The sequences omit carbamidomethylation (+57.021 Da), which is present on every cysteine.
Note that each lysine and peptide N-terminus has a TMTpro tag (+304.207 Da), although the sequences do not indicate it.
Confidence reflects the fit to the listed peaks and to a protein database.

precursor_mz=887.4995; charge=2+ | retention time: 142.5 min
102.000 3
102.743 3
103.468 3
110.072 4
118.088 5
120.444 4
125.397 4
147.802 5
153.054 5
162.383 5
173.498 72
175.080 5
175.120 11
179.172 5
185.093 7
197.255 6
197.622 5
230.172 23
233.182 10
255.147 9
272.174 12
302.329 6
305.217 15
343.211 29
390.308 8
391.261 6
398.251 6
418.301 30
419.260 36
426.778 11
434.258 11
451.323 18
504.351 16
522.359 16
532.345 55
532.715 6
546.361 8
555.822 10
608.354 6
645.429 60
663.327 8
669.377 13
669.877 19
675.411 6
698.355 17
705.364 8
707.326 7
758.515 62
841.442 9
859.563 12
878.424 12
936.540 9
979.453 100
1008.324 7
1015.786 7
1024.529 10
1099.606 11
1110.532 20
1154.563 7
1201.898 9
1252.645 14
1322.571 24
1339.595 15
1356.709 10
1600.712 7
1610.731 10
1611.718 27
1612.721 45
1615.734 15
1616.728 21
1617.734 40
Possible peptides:
* IQEYGELDAK - highly likely, 90%
PTMs: only the fixed ones; Elemental formula: C67[13C]14H130N14[15N]4O25; Theoretical neutral mass: 1772.9806 Da; Precursor error: +2.2 ppm; Matched intensity: 15%; Source protein: Protein SDA1 homolog (Sdad1, Q80UZ2); Protein positions: 464-473
Peak labels: tag ion = 305.22; a_1 = 390.31; b_1 = 418.30; y_1 = 451.32; y_2-18 = 504.35; y_2 = 522.36; b_2 = 546.36; b_3 = 675.41; y_6 = 936.54; b_6 = 1024.53; y_7 = 1099.61; b_8 = 1252.65; y_9 = 1356.71

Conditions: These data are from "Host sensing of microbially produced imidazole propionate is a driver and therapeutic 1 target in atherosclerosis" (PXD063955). The biological source of the sample is Mus musculus. Cleavage enzyme: trypsin. Note that the data were acquired on Orbitrap Fusion with HCD fragmentation.